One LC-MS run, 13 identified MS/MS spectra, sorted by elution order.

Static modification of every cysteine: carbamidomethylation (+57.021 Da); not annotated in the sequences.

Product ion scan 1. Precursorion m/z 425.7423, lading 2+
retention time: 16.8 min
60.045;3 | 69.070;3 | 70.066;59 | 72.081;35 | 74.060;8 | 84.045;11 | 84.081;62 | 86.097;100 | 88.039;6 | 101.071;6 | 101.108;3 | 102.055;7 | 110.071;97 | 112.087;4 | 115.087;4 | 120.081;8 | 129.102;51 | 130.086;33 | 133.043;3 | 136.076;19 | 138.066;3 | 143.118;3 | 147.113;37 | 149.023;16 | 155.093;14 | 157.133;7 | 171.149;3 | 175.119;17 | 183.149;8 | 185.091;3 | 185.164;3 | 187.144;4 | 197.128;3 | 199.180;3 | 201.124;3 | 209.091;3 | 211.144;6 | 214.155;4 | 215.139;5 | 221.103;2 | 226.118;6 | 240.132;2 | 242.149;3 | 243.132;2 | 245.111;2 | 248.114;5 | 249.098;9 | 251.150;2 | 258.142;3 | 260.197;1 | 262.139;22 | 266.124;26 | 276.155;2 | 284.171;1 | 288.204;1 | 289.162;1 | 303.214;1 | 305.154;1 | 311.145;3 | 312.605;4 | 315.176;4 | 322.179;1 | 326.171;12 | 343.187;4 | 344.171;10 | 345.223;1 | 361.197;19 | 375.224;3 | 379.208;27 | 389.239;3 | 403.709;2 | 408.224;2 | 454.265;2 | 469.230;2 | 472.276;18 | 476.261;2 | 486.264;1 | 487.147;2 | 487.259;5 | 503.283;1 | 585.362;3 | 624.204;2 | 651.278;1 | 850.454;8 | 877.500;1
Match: HQIPLDK - 0.99
Precursor mass error: -0.9 ppm
Precursor neutral mass: 849.470 Da
Peak labels: imm P (70.066), imm Q-NH3 (84.045), imm K-NH3 (84.081), imm L/I (86.097), imm D (88.039), imm Q (101.071), imm K (101.108), imm H (110.071), y1-H2O (129.102), y1-NH3 (130.086), y1 (147.113), int. IP-CO (183.149), int. IP (211.144), int. QI-CO (214.155), int. QI (242.149), y2-NH3 (245.111), b2-H2O (248.114), b2-NH3 (249.098), y2 (262.139), b2 (266.124), int. PLD (326.171), b3-H2O (361.197), y3 (375.224), b3 (379.208), y4-H2O (454.265), y4 (472.276), b4 (476.261), y5 (585.362)

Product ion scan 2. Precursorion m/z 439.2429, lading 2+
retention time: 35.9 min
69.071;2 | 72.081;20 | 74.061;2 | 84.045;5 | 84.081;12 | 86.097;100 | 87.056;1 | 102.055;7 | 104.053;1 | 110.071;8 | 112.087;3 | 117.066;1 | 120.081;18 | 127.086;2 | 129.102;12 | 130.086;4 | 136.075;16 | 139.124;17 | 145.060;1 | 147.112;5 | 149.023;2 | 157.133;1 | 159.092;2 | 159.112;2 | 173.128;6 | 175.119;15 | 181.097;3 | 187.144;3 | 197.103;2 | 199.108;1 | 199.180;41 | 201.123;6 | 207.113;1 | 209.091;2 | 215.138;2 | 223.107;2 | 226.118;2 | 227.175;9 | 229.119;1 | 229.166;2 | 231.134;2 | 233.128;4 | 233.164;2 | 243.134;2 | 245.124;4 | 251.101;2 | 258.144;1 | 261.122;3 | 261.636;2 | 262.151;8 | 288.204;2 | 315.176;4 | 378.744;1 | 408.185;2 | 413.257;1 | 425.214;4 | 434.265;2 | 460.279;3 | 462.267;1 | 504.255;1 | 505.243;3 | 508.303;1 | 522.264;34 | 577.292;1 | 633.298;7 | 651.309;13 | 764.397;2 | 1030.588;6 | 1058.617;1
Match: LIEPYSR - 0.99
Precursor mass error: +0.8 ppm
Precursor neutral mass: 876.471 Da
Peak labels: imm E-H2O (84.045), imm L/I (86.097), imm E (102.055), imm R-NH3 (112.087), imm Y (136.075), y1 (175.119), a2 (199.180), int. IE-CO (215.138), int. YS-CO (223.107), b2 (227.175), int. PY-CO (233.128), int. IE (243.134), y2-NH3 (245.124), int. YS (251.101), int. PY (261.122), y4++ (261.636), y2 (262.151), y3-NH3 (408.185), y3 (425.214), y4-H2O (504.255), y4-NH3 (505.243), y4 (522.264), y5-H2O (633.298), y5 (651.309), y6 (764.397)

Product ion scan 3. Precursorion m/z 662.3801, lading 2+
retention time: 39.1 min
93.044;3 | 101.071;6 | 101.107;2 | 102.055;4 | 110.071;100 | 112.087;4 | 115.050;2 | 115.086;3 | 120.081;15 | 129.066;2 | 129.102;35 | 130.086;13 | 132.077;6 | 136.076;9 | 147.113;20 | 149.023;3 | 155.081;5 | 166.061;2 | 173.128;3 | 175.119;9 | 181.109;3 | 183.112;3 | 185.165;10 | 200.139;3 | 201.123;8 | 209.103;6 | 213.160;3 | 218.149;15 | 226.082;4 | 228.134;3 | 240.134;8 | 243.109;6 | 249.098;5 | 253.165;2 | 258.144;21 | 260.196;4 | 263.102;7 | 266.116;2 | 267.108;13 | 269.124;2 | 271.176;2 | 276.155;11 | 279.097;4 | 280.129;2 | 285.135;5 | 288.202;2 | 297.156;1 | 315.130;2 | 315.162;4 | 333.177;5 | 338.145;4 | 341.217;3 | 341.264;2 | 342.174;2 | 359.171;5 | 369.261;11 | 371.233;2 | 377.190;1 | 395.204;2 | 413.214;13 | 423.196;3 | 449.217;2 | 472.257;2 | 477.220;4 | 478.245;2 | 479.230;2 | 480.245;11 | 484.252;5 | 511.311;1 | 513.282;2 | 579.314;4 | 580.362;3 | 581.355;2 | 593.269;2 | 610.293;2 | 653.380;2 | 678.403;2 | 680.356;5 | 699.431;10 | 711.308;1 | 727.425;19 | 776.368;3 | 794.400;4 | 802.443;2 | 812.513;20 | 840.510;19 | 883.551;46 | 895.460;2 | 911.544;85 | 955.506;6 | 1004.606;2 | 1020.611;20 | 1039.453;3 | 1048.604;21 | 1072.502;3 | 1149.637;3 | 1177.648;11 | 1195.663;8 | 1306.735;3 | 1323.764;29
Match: VIRPNFLAHEK - 0.99
Precursor mass error: -0.2 ppm
Precursor neutral mass: 1322.746 Da
Peak labels: imm K (101.107), imm E (102.055), imm H (110.071), imm R-NH3 (112.087), imm F (120.081), y1-H2O (129.102), y1-NH3 (130.086), y1 (147.113), int. AH-CO (181.109), a2 (185.165), int. AH (209.103), b2 (213.160), int. HE-H2O (249.098), y2-H2O (258.144), int. HE (267.108), y2 (276.155), int. AHE (338.145), a3 (341.264), int. PNF (359.171), b3 (369.261), y3-H2O (395.204), y3 (413.214), int. PNFL (472.257), y4 (484.252), b5 (580.362), precursor-H2O++ (653.380), int. PNFLAH (680.356), a6 (699.431), b6 (727.425), a7 (812.513), b7 (840.510), a8 (883.551), b8 (911.544), y8 (955.506), a9 (1020.611), b9 (1048.604), b10 (1177.648)

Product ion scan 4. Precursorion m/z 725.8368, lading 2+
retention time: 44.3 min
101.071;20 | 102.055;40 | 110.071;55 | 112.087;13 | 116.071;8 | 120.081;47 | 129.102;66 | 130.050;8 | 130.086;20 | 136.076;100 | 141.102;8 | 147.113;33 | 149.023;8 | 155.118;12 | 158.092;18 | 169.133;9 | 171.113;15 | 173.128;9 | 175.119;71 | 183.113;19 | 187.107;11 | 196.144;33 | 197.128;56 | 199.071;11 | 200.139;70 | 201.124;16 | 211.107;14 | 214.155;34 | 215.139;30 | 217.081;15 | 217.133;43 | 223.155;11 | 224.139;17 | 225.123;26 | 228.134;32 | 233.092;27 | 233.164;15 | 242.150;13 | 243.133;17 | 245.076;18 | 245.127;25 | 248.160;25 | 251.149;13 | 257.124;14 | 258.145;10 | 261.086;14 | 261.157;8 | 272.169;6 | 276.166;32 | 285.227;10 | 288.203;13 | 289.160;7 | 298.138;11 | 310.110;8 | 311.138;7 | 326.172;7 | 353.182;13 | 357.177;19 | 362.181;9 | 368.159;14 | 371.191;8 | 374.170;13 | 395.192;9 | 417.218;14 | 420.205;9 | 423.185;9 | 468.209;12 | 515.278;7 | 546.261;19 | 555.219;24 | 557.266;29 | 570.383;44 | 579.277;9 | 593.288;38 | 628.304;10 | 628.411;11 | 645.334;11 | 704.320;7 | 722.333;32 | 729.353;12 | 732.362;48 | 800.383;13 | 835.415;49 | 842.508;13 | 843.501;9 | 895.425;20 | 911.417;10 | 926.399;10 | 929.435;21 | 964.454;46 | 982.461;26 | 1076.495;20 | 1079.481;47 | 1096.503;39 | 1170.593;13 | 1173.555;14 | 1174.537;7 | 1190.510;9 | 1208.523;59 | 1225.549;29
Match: YNPFEATAHGDTK - 0.99
Precursor mass error: +4.5 ppm
Precursor neutral mass: 1449.659 Da
Peak labels: imm E (102.055), imm H (110.071), imm F (120.081), y1-H2O (129.102), y1-NH3 (130.086), imm Y (136.076), y1 (147.113), y2 (248.160), b2-NH3 (261.086), y4 (420.205), y5 (557.266), y6 (628.304), y7 (729.353), y8 (800.383), y9-H2O (911.417), y9 (929.435), y10 (1076.495), y11 (1173.555)
Likely also present: QLEDELESTETR, charge 2, m/z 725.34; its peaks: y1 (175.119), b2 (242.150), y2 (276.166), b3 (371.191), y5 (593.288), y6 (722.333), y7 (835.415), y8 (964.454), y9 (1079.481), y10 (1208.523)

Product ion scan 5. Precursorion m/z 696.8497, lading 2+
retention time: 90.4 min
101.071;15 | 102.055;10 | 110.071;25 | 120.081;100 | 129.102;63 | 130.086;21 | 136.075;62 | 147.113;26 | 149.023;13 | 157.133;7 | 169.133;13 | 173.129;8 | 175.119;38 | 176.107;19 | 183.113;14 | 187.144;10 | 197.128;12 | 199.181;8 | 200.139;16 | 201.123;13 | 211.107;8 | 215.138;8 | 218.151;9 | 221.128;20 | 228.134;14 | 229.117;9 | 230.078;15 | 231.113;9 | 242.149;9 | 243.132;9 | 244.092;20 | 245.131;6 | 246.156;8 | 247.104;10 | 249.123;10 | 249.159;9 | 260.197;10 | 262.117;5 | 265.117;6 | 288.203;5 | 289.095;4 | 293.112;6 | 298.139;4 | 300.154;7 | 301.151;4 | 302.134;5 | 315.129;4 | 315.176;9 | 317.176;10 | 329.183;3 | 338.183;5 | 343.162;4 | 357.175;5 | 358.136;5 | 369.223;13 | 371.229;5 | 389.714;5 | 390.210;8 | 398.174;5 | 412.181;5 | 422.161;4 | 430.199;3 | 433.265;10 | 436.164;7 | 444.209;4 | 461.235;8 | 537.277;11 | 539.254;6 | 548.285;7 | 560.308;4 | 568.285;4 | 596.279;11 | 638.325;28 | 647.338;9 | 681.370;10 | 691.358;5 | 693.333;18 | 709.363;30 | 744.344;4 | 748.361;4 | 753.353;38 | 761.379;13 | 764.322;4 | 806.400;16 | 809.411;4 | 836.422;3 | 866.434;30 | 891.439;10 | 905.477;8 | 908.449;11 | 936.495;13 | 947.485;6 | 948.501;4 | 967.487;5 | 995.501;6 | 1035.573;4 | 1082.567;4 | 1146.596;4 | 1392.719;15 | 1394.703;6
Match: GGDQVLQFCQIK - 0.99
Precursor mass error: -1.4 ppm
Precursor neutral mass: 1391.685 Da
Peak labels: imm Q (101.071), imm F (120.081), y1-H2O (129.102), y1-NH3 (130.086), y1 (147.113), b3 (230.078), y2 (260.197), b4 (358.136), y3-NH3 (371.229), y4 (548.285), y7 (936.495), y8 (1035.573), y9-NH3 (1146.596)

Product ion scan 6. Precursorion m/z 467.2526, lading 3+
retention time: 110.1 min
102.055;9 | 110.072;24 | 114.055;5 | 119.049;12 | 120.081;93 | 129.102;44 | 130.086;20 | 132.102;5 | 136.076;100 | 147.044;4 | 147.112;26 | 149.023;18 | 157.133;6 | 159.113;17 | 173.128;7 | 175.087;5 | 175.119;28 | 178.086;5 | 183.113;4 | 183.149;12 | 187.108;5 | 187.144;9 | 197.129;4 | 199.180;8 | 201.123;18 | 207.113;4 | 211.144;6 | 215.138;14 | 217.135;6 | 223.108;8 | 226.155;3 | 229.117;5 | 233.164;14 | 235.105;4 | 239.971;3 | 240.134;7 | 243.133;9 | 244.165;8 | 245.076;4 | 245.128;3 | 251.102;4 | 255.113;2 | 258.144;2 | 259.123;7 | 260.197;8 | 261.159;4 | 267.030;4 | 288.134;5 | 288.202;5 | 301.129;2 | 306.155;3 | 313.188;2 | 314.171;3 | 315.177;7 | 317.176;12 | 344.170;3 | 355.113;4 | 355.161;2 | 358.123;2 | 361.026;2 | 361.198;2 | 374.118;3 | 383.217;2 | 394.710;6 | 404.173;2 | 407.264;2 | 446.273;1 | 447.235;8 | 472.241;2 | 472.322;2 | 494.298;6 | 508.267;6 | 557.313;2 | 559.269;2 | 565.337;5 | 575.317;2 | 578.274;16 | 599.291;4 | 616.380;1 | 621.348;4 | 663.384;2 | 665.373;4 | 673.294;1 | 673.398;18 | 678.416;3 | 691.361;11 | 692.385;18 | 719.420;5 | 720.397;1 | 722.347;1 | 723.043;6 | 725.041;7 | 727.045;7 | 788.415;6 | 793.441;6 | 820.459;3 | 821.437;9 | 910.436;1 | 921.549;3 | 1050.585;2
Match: YSVEKDIASFIK - 0.99
Precursor mass error: -2.5 ppm
Precursor neutral mass: 1398.736 Da
Peak labels: imm E (102.055), imm F (120.081), y1-H2O (129.102), y1-NH3 (130.086), imm Y (136.076), y1 (147.112), a2 (223.108), b2 (251.102), y2 (260.197), y3 (407.264), int. VEKD (472.241), y4 (494.298), y5 (565.337), y6 (678.416), y7 (793.441), y8 (921.549), y9 (1050.585)

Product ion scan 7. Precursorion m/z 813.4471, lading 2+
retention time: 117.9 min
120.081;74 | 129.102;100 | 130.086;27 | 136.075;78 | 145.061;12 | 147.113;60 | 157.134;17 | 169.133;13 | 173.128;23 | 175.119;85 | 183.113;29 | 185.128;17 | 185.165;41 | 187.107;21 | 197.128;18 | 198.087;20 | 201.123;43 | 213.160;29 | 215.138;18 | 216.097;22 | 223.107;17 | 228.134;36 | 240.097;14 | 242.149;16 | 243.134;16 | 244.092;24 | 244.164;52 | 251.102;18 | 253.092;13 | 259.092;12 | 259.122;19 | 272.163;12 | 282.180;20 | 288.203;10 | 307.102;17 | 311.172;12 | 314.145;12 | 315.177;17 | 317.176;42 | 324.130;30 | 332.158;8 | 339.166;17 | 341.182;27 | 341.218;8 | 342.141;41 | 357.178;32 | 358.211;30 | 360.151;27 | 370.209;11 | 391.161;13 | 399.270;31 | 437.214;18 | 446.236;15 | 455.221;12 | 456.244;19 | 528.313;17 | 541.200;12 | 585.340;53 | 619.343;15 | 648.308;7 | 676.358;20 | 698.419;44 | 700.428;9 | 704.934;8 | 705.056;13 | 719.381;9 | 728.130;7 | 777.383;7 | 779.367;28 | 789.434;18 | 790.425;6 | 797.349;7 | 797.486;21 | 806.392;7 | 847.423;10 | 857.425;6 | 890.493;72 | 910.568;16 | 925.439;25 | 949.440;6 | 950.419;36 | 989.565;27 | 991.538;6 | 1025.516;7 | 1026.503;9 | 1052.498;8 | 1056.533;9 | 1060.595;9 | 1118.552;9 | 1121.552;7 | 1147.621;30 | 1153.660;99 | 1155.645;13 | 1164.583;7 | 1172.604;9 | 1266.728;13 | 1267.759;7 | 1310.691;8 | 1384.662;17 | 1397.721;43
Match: GSGSAIGGELVLGGLNPK - 0.99
Precursor mass error: +0.7 ppm
Precursor neutral mass: 1624.880 Da
Peak labels: y1-H2O (129.102), y1-NH3 (130.086), b2 (145.061), y1 (147.113), int. GSA-H2O (198.087), int. GSA (216.097), int. IGG (228.134), int. AIG (242.149), int. GGE (244.092), y2 (244.164), int. SAI (272.163), a5 (332.158), y3-NH3 (341.182), int. LGGL (341.218), b5-H2O (342.141), int. IGGE (357.178), y3 (358.211), b5 (360.151), b6-H2O (455.221), y5 (528.313), y6 (585.340), y7 (698.419), y8 (797.486), y9 (910.568), y12 (1153.660), y13 (1266.728)

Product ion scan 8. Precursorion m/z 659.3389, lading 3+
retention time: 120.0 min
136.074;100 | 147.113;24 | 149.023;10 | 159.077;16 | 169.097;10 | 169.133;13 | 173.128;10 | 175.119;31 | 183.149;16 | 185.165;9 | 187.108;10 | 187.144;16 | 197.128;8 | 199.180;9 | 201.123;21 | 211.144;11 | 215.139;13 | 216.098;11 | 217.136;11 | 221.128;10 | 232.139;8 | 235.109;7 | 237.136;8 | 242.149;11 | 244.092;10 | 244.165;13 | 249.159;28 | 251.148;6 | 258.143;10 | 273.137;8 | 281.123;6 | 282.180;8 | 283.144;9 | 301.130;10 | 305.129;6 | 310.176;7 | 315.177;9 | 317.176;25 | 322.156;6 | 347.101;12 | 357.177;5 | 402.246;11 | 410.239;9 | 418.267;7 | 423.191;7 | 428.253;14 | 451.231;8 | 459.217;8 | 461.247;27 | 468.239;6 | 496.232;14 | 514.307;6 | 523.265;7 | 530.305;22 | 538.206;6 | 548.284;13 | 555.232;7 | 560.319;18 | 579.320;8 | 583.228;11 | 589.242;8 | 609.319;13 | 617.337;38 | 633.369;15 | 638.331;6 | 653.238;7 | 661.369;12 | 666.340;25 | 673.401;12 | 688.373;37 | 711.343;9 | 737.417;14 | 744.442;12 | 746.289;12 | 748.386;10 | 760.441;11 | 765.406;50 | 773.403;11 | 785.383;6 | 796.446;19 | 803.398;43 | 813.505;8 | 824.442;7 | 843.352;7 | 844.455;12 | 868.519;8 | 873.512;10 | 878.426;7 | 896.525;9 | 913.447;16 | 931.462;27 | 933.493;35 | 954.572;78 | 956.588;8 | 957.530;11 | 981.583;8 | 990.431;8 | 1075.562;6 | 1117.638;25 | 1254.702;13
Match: IYCADVHYPLALVGTAGR - 0.99
Precursor mass error: -1.9 ppm
Precursor neutral mass: 1974.995 Da
Peak labels: imm Y (136.074), y1 (175.119), y2 (232.139), a2 (249.159), int. VGT (258.143), int. PLA (282.180), int. CAD (347.101), y5 (461.247), y6 (560.319), y7 (673.401), y8 (744.442), y10 (954.572), y11 (1117.638), y12 (1254.702)

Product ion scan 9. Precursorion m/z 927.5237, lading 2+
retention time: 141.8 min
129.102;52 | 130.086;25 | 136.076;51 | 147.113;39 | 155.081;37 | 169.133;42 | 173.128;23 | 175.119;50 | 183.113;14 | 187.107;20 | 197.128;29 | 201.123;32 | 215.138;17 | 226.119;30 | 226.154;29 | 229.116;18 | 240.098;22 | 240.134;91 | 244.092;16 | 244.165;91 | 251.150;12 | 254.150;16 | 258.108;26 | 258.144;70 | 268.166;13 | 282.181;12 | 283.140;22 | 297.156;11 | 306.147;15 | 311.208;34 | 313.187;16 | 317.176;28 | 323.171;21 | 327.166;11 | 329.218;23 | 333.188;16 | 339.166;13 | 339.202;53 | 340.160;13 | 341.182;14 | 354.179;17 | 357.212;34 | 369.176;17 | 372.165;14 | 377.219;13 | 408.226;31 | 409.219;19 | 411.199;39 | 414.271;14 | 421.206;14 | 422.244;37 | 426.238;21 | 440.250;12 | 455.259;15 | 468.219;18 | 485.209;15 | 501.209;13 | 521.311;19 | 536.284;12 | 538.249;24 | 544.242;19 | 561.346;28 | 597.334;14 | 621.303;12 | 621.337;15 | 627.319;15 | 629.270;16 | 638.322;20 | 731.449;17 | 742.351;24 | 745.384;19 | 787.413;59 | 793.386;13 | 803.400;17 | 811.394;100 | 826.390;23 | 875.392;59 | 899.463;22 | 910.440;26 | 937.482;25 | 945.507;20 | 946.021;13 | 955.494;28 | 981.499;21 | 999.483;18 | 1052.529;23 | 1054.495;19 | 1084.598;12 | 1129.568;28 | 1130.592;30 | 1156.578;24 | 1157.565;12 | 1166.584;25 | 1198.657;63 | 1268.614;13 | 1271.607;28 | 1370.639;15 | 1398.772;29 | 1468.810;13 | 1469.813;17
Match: VGTVVSIGGPQQGIFGIPK - 0.99
Precursor mass error: -4.4 ppm
Precursor neutral mass: 1853.033 Da
Peak labels: a2 (129.102), y1-NH3 (130.086), y1 (147.113), y2-H2O (226.154), b3-H2O (240.134), y2 (244.165), b3 (258.144), int. GIP (268.166), int. GPQ (283.140), a4 (329.218), b4-H2O (339.202), int. GGPQ (340.160), int. PQQ (354.179), b4 (357.212), int. GPQQ (411.199), y4 (414.271), y5 (561.346), y7 (731.449), y12 (1198.657), y14 (1398.772)
Likely also present: GPVSVAINAGLPSFSM(+15.99)YK, charge 2, m/z 927.48; its peaks: b2 (155.081), b3 (254.150), b4 (341.182), b5 (440.250), y4 (544.242), y7 (875.392)

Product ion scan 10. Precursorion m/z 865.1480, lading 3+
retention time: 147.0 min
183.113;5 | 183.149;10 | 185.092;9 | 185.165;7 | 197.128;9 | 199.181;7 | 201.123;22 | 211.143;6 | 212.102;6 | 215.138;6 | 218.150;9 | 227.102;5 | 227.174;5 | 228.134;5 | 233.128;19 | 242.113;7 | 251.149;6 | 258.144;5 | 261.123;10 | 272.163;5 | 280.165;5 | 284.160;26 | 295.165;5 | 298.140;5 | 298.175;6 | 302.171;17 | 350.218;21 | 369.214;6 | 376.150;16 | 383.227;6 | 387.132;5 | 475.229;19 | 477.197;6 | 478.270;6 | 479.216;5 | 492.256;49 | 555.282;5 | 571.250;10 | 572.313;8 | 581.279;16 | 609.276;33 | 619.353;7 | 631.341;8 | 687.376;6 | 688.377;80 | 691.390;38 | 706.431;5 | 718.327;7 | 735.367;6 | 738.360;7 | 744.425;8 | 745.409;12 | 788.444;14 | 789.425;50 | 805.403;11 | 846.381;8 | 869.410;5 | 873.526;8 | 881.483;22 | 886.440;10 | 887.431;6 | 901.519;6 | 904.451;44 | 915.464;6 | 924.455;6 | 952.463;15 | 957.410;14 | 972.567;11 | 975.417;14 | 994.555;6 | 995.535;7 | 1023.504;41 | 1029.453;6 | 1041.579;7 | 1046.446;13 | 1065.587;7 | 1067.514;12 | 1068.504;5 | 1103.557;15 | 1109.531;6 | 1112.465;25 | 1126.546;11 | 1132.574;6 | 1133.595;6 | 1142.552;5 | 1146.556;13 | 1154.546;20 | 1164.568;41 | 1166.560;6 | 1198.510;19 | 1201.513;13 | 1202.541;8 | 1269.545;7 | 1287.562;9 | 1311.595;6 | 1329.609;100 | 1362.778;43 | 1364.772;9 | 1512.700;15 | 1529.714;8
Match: LVHINNPIACVPSLAIHLNQEIK - 0.90
Precursor mass error: +0.4 ppm
Precursor neutral mass: 2592.422 Da
Peak labels: a2 (185.165), b3 (350.218), b9-NH3++ (478.270), y5 (631.341), b6 (691.390), y6 (744.425), b7 (788.444), a8 (873.526), y7 (881.483), b8 (901.519), b9 (972.567), y8 (994.555), y9 (1065.587), b10 (1132.574), y12 (1362.778)

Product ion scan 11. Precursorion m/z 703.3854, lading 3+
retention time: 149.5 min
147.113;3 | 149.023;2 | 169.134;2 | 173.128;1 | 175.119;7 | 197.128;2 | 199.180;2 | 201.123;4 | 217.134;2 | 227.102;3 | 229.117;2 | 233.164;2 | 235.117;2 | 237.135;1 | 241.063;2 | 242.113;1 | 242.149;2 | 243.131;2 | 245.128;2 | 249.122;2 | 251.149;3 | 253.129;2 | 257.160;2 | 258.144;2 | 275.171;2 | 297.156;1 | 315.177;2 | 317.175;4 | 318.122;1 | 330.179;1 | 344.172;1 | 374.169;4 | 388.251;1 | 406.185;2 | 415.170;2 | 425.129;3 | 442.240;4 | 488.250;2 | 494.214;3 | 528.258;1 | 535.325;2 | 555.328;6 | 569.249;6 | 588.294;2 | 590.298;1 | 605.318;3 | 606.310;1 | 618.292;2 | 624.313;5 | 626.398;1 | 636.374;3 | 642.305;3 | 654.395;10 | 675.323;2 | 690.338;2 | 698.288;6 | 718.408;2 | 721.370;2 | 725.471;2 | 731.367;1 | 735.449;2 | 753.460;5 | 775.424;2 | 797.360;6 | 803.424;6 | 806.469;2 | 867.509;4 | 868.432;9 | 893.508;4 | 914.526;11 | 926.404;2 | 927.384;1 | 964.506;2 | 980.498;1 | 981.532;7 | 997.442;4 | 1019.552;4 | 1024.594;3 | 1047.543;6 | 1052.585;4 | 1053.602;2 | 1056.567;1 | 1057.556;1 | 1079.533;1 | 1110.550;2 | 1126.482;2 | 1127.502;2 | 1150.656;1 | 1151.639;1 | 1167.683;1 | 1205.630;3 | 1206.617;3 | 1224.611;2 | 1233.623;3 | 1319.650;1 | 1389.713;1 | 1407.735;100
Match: GRLDIVVNNAYSAVTFIQK - 0.99
Precursor mass error: -3.9 ppm
Precursor neutral mass: 2107.134 Da
Peak labels: y1 (147.113), y2-H2O (257.160), y2-NH3 (258.144), y2 (275.171), y3 (388.251), b4 (442.240), y4 (535.325), b5 (555.328), a6 (626.398), y5 (636.374), b6 (654.395), y6-NH3 (718.408), a7 (725.471), y6 (735.449), b7 (753.460), y7 (806.469), b8 (867.509), y8 (893.508), b9-NH3 (964.506), b9 (981.532), a10 (1024.594), b10 (1052.585), y9 (1056.567), y11-NH3 (1224.611)
Likely also present: LHPEFPFIEAEVEYACR, charge 3, m/z 703.00; its peaks: y1 (175.119), b2 (251.149), y3 (406.185), y4 (569.249), b5 (624.313), y5 (698.288), b6 (721.370), y6 (797.360), b7 (868.432), y7 (926.404), y8 (997.442), y9 (1126.482)

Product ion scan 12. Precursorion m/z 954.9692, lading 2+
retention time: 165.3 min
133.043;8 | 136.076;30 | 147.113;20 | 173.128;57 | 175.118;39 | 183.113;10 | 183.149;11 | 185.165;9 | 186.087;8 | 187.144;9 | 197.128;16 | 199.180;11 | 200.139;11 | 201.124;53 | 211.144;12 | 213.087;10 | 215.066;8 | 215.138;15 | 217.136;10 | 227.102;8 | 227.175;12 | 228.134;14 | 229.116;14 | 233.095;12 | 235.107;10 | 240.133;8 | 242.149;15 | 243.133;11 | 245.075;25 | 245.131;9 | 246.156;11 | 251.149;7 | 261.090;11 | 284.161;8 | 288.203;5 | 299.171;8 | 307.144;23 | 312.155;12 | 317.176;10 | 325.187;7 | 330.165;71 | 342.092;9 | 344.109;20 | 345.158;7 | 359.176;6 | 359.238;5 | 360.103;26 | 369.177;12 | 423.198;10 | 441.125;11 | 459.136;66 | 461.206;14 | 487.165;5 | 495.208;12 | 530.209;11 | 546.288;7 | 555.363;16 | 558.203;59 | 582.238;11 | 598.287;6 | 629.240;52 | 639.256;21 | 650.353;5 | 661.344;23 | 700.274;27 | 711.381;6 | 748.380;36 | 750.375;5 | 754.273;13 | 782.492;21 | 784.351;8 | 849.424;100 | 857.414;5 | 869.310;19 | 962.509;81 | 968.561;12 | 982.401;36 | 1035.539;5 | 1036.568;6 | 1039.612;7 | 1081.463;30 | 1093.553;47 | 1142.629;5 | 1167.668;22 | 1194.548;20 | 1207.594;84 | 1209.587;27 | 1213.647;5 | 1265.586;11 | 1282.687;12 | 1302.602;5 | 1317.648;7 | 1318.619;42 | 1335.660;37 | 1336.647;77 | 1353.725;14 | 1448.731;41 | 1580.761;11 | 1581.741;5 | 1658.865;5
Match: TVEMLQNMITSGMNIAR - 0.99
Precursor mass error: -1.5 ppm
Precursor neutral mass: 1907.924 Da
Peak labels: a2 (173.128), y1 (175.118), b2-H2O (183.113), b2 (201.124), y2 (246.156), int. NIA (299.171), b3-H2O (312.155), b3 (330.165), int. NMI (359.176), y3 (359.238), b4 (461.206), y6 (661.344), y7 (748.380), y8 (849.424), y9 (962.509), y10 (1093.553), y11 (1207.594), y12-H2O (1317.648), y12-NH3 (1318.619), y12 (1335.660), y13 (1448.731)

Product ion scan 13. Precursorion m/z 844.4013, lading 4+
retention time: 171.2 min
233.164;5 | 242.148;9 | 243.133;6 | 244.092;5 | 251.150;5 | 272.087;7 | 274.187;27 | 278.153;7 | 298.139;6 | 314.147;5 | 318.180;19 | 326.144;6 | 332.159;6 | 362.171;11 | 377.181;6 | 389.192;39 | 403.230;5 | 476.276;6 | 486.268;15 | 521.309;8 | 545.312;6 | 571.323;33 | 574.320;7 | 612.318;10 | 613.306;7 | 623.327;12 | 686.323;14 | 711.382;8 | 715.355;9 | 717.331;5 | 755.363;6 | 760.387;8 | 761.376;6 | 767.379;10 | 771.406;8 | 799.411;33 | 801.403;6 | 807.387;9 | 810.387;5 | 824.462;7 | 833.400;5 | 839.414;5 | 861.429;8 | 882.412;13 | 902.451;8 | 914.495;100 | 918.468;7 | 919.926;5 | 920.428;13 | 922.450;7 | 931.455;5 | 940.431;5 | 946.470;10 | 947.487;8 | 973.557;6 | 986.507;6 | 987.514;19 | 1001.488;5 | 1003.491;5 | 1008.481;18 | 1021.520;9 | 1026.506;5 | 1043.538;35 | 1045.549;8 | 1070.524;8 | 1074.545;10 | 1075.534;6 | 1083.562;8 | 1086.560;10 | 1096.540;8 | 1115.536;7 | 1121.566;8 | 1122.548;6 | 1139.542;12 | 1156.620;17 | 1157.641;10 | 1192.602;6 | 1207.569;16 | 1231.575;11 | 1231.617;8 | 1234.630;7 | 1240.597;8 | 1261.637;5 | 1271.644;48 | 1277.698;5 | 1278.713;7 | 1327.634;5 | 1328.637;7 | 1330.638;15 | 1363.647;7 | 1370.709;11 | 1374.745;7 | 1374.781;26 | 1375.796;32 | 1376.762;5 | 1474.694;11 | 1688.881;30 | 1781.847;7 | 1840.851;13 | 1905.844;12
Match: SLHGHNHFVSDVVMSSDGLYALSGSWDSTLR - 0.90
Precursor mass error: -0.7 ppm
Precursor neutral mass: 3373.576 Da
Peak labels: b13++ (715.355), y9 (1008.481), y30+++ (1096.540), y10 (1121.566), y11 (1192.602), b11 (1231.575), b12 (1330.638)

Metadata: Source organism: Schistosoma mansoni. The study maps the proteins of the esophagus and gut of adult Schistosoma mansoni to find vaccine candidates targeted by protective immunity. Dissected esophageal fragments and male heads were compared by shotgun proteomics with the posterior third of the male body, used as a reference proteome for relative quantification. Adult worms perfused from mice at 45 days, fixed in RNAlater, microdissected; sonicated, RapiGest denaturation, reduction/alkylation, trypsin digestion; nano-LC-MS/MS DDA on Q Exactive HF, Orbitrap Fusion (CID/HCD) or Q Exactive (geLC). Conditions of this sample: material: male head; time: adult, 45 days after mouse infection; sex: male. Cleaved with trypsin.